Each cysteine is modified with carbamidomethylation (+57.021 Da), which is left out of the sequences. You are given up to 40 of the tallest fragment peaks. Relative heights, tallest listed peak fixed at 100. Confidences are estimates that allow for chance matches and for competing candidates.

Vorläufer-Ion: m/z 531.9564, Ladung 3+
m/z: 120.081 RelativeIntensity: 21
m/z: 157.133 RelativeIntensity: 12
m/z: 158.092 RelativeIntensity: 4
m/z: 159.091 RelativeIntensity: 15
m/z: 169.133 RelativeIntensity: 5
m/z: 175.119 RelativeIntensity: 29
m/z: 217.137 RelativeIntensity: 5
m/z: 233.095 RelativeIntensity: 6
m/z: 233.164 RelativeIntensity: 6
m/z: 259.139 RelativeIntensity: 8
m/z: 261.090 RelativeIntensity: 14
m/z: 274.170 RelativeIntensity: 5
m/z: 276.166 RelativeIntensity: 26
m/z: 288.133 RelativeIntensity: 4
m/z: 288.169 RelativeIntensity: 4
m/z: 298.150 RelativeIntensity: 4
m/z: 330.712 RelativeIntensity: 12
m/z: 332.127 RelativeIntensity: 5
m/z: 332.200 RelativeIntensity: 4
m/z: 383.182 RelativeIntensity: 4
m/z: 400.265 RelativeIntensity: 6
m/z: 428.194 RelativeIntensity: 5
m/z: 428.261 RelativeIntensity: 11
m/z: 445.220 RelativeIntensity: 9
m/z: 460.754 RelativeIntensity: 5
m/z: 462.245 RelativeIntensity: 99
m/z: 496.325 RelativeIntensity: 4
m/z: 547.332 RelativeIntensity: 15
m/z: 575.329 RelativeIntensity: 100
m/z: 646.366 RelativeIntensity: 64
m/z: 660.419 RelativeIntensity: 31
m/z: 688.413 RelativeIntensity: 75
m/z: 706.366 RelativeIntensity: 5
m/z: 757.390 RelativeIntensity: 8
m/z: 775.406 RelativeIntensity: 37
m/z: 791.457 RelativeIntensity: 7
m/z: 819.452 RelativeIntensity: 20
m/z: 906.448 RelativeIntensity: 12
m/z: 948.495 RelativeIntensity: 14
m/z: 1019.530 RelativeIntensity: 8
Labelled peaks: 175.119 (y1), 276.166 (y2), 462.245 (y3), 646.366 (y5), 775.406 (y6), 906.448 (y7), 158.092 (b3^2), 428.261 (b4), 575.329 (b5), 288.169 (b5^2), 688.413 (b6), 819.452 (b7), 948.495 (b8), 1019.530 (b9), 259.139 (y2-NH3), 445.220 (y3-NH3), 757.390 (y6-H2O), 298.150 (b3-NH3), 400.265 (a4), 547.332 (a5), 660.419 (a6), 791.457 (a7), 233.095 (int ME-CO), 261.090 (int ME), 288.133 (int WT), 332.127 (int MEA), 120.081 (imm(F)), 159.091 (imm(W))
Best candidate: SRALFLMEAIWTR, near certain, 99%
Modifications: none; Formula: C73H116N20O18S; Share of listed intensity explained: 90%; Organism: Homo sapiens

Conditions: The sample under study is from Homo sapiens. The digestion used trypsin. The experiment used HCD for fragmentation.